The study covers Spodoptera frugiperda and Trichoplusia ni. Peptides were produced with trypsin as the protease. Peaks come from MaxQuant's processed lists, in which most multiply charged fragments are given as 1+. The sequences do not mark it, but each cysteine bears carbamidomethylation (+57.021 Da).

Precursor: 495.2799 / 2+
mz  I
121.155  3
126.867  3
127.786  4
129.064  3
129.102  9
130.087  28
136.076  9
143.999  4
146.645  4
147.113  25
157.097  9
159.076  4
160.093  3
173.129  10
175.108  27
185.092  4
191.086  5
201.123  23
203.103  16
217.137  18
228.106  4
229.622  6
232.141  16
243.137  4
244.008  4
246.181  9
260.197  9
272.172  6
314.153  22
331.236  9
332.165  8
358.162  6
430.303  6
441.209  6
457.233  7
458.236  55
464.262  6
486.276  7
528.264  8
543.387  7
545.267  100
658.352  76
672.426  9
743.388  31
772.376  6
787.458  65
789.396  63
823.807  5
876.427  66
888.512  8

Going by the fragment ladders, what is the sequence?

The neutral mass is 988.545 Da for the 2+ precursor at m/z 495.2799.

The y-ion series, read from the C-terminus, with a start of 19.018 (water plus a proton):
y1 147.113: +128.095 = K
y2 260.197: +113.084 = L/I
y3 331.236: +71.039 = A
y4 430.303: +99.067 = V
y5 543.387: +113.084 = L/I
y6 672.426: +129.039 = E
y7 787.458: +115.032 = D
y8 888.512: +101.054 = T
MH+ - last y ion: 101.04 = T

TTDEIVALK matches; calculated mass 988.544 Da. The masses do not tell L from I, so that choice is not read from the ladders.

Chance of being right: 99%
Identified fragments:
m/z 787.46: y7+
m/z 130.09: y1-NH3+
m/z 175.11: a2+
m/z 147.11: y1+
m/z 203.10: b2+
m/z 129.10: y1-H2O+
m/z 672.43: y6+
m/z 331.24: y3+
m/z 260.20: y2+
m/z 888.51: y8+
m/z 486.28: parent-H2O++
m/z 457.23: int(DEIV)
m/z 543.39: y5+
m/z 430.30: y4+
m/z 358.16: int(DEI)
m/z 185.09: b2-H2O+